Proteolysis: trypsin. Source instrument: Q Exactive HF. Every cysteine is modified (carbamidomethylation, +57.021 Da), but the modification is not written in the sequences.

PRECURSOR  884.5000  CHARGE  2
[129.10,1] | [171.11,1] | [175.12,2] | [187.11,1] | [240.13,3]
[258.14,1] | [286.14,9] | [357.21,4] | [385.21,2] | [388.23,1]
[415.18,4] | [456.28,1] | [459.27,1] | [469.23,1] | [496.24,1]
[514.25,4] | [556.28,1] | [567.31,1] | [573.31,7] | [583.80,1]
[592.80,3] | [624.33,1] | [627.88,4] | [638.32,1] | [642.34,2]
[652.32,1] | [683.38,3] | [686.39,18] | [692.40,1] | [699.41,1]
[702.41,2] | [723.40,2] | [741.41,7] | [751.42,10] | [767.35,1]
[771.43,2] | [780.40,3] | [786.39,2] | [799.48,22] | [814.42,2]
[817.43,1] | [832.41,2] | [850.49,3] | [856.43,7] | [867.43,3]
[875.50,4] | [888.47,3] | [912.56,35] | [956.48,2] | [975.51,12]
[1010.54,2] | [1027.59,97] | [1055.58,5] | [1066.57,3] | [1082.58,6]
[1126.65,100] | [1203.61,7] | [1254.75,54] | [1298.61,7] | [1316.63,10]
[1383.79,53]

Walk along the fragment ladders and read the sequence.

The precursor, m/z 884.5000 with charge state 2+, has neutral mass 1766.985 Da.

In the y series, reading runs from the C-terminus and begins at water plus a proton (19.018):
y1 175.12: +156.10 = R
y ion 388.23: +213.11 = possibly G + R, or N + V (order not shown)
y ion 459.27: +71.04 = A
y ion 573.31: +114.04 = N
y ion 686.39: +113.08 = L/I
y ion 799.48: +113.09 = L/I
y ion 912.56: +113.08 = L/I
y ion 1027.59: +115.03 = D
y ion 1126.65: +99.06 = V
y ion 1254.75: +128.10 = K
y ion 1383.79: +129.04 = E
From the final y ion to the full peptide (MH+): 384.20 = a gap, not read here

b ions, from the N-terminus, starting at a proton (1.007):
b2 171.11: +170.10 = possibly A + V, or G + L/I (order not shown)
b3 286.14: +115.03 = D
b4 385.21: +99.07 = V
b5 514.25: +129.04 = E
b6 642.34: +128.09 = K
b7 741.41: +99.07 = V
b8 856.43: +115.02 = D

What the steps support is [170.10 Da]DVEKVDLLLNA[213.11 Da]R; they leave the rest open. Leu and Ile weigh the same, so both are written L.

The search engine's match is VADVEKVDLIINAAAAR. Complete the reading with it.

- VA: calculated 170.106, observed 170.10
- AAA: calculated 213.111, observed 213.11
Total: 1766.989 Da calculated, 1766.985 Da from the precursor.

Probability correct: 0.99
Peak identities: 1126.65 y11; 1027.59 y10; 1254.75 y12; 1383.79 y13; 912.56 y9; 799.48 y8; 686.39 y7; 286.14 b3; 741.41 b7; 856.43 b8; 573.31 y6; 357.21 a4; 875.50 parent-18^2+; 514.25 b5; 627.88 y12^2+; 415.18 internal ADVE; 642.34 b6; 723.40 b7-18; 385.21 b4; 175.12 y1; 456.28 internal VEKV; 258.14 a3; 388.23 y4; 624.33 b6-18; 459.27 y5; 171.11 b2; 496.24 b5-18; 556.28 y6-17; 692.40 y13^2+